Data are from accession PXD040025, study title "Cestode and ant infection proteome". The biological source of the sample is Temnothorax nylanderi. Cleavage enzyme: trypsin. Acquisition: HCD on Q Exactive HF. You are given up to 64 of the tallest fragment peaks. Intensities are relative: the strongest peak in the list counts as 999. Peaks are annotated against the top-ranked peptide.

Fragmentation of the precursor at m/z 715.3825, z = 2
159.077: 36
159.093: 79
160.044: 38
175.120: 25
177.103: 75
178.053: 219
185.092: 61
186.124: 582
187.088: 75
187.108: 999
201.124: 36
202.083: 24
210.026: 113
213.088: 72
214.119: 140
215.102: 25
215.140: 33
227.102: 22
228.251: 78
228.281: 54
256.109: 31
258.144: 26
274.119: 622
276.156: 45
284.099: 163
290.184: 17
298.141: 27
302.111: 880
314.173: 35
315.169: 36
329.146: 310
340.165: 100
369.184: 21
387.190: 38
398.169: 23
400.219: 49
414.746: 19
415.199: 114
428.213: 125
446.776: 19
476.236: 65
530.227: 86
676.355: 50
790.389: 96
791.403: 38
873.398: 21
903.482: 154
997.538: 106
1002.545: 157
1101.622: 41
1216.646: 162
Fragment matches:
- y2, 276.156
- y4, 476.236
- y6, 676.355
- y7, 790.389
- y8, 903.482
- y9, 1002.545
- y10, 1101.622
- y11, 1216.646
- b2, 214.119
- b3, 329.146
- b4, 428.213
- y2-H2O, 258.144
- y3-H2O, 387.190
- a2, 186.124
- a4, 400.219
- int(VDV), 314.173
- int(LNS), 315.169
First choice: [Carbamidomethyl]-GVDVVLNSLAEEK (likely)
Observed mass: 1428.750 Da